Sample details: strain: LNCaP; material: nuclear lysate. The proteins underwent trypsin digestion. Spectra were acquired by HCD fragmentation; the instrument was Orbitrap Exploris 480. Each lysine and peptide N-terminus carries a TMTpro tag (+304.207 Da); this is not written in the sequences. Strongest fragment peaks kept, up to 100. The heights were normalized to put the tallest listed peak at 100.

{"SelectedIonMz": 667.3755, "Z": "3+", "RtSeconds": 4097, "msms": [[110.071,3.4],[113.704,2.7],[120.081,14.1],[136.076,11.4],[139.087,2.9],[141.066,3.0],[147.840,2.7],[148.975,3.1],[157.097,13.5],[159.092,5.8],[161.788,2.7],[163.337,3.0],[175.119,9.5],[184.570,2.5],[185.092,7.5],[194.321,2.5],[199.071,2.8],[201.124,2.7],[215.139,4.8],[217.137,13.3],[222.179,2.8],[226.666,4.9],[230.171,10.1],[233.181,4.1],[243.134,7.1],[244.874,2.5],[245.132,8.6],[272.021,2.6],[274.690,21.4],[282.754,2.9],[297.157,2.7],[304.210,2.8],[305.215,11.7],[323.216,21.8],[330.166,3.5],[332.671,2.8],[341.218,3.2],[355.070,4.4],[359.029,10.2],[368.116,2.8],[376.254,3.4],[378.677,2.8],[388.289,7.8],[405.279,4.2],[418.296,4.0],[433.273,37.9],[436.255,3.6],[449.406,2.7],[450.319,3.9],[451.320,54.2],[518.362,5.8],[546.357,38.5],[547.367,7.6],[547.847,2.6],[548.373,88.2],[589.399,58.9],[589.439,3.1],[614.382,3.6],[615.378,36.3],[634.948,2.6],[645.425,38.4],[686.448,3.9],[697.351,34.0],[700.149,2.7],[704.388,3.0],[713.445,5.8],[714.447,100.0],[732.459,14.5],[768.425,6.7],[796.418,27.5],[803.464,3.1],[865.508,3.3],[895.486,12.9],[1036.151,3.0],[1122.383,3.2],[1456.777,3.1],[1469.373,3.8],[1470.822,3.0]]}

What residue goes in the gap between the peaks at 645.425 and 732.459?
The interval measures 87.034 and matches serine (S), residue mass 87.032.

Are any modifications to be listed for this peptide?
Yes; trioxidation on C3.

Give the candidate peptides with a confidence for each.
{"QIC(+47.98)VVMLESPPK": 0.90}

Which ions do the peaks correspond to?
714.447 → y4-H2O
548.373 → y2
451.320 → y1
546.357 → b2
645.425 → y3
433.273 → b1
697.351 → b3
796.418 → b4
323.216 → y3++
274.690 → y2++
732.459 → y4
157.097 → internal-SP-CO
217.137 → internal-ML-CO
895.486 → b5
305.215 → whole tag
245.132 → internal-ML
185.092 → internal-SP
243.134 → internal-LE
768.425 → a4
518.362 → a2
215.139 → internal-LE-CO
405.279 → a1
330.166 → internal-LES

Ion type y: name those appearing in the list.
y1, y2, y3 and y4.

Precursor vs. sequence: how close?
The m/z should be 667.3732 in theory, so the error is +3.4 ppm.